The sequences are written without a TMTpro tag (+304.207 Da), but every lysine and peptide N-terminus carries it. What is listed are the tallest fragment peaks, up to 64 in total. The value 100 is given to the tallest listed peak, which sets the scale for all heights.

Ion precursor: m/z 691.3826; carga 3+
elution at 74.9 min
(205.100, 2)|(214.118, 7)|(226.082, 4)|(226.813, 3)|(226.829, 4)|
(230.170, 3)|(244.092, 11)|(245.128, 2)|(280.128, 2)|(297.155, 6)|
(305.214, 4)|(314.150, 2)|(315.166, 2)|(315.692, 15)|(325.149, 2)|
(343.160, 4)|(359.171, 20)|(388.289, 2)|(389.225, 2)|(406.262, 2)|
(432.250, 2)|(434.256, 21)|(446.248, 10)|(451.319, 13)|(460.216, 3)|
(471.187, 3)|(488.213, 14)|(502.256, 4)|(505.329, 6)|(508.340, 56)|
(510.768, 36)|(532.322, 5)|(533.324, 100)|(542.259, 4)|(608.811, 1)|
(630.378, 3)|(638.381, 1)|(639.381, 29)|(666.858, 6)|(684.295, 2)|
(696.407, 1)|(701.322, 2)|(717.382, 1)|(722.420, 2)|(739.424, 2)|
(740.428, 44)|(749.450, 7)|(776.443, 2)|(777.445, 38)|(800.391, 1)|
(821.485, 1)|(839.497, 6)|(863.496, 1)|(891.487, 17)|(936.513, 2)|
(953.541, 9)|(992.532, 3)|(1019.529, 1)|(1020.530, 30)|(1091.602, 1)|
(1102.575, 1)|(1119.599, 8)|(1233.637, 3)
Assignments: 451.319 [y1 +K], 508.340 [y2 +G], 639.381 [y3 +M], 740.428 [y4 +T], 839.497 [y5 +V], 953.541 [y6 +N], 434.256 [b1 +E], 533.324 [b2 +V], 630.378 [b3 +P], 777.445 [b4 +F], 891.487 [b5 +N], 1020.530 [b6 +E], 1119.599 [b7 +V], 1233.637 [b8 +N], 722.420 [y4-H2O], 821.485 [y5-H2O], 936.513 [y6-NH3], 1102.575 [b7-NH3], 406.262 [a1], 505.329 [a2], 749.450 [a4], 863.496 [a5], 992.532 [a6], 1091.602 [a7], 214.118 [internal VN], 226.082 [internal NE-H2O], 244.092 [internal NE], 245.128 [internal PF], 297.155 [internal NVT-H2O], 315.166 [internal NVT], 325.149 [internal NEV-H2O], 343.160 [internal NEV], 359.171 [internal PFN], 488.213 [internal PFNE], 701.322 [internal PFNEVN], 305.214 [tag ion]
Matches:
1. EVPFNEVNVTMGK, probability 99%
PTMs: only the fixed ones | Elemental formula: C80[13C]14H152N18[15N]4O27S | Calculated mass: 2071.1269 Da | Precursor mass error: -0.5 ppm | Explained intensity: 80% | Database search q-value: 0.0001 | Protein: DNA-directed RNA polymerase subunit beta' (rpoC, Q6MJ10) | Taxon: Bdellovibrio bacteriovorus | Observed mass: 2071.126 Da | Stretches of unproven order: none

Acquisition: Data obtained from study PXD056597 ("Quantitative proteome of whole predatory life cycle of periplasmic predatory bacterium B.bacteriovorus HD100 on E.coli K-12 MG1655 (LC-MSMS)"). The sample was obtained from Bdellovibrio bacteriovorus HD100. Recorded for this sample: strain: HD100 and K-12 MG1655; material: cell pellet; genotype: wild type; medium: Ca/HEPES buffer. enzyme=trypsin. Instrument for these spectra: Orbitrap Fusion Lumos.